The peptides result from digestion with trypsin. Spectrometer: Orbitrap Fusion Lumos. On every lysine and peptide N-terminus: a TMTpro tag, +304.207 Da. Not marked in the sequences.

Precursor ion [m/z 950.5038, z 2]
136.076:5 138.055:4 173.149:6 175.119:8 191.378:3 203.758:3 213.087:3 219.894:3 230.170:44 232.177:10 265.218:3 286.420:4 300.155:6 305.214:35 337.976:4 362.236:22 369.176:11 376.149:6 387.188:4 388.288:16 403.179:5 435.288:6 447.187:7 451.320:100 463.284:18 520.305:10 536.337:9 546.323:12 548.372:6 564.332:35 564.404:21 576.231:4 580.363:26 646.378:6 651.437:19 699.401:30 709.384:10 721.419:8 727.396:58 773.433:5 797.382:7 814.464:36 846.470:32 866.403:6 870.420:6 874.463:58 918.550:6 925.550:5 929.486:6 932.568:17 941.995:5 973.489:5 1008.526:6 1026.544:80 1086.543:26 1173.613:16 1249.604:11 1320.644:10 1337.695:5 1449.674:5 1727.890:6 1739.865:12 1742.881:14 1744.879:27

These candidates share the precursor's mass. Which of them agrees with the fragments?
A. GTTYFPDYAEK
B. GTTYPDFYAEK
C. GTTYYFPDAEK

Candidate A: GTTYFPDYAEK. Matched b and y ion counts: 15 for A, 12 for B and 10 for C.

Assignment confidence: 99%
Peak labels:
y1	451.32
y6	1026.54
b5	874.46
b4	727.40
y4	814.46
b3	564.33
cleaved tag	305.21
a5	846.47
a4	699.40
b7	1086.54
y2	580.36
b1	362.24
b2	463.28
y7	1173.61
b3-H2O	546.32
b8	1249.60
b4-H2O	709.38
b9	1320.64
a3	536.34
PDYA internal	447.19
y6-H2O	1008.53
PDY internal	376.15
y5	929.49
a2	435.29
b10	1449.67
imm. Y	136.08
parent-NH3++	942.00
PDYAE internal	576.23
PD internal	213.09